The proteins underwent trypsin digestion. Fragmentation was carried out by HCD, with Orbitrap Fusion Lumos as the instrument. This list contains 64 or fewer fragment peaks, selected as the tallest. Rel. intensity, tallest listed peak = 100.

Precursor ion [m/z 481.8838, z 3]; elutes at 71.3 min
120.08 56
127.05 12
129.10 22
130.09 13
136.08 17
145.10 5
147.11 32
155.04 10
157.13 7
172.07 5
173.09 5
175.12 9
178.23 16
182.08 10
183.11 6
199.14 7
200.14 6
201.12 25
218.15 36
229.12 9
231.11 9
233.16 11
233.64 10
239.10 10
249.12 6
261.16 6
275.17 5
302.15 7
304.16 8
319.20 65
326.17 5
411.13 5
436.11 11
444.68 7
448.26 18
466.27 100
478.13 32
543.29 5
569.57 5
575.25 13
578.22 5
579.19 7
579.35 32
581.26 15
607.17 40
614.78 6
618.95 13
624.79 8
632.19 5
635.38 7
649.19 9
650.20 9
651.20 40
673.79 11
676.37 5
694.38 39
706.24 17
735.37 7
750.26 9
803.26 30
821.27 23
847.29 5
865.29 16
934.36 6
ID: GNPTVEVDLFTAK with an iron(III) ion in place of three protons (+52.911 Da); the site is not settled (very likely)
Observed mass: 1442.630 Da
Peak annotations:
y4	466.27
y3	319.20
imm F	120.08
b6	651.20
y6	694.38
y2	218.15
y5	579.35
y1	147.11
y2-NH3	201.12
y1-H2O	129.10
y4-H2O	448.26
b8	865.29
y1-NH3	130.09
internal-LF-CO	233.16
y4(2+)	233.64
b2-NH3	155.04
b7	750.26
internal-FT-H2O	231.11
internal-DL	229.12
y2-H2O	200.14
internal-FT	249.12
internal-LF	261.16
b2	172.07
y6-H2O	676.37
internal-TA-CO	145.10
internal-TA	173.09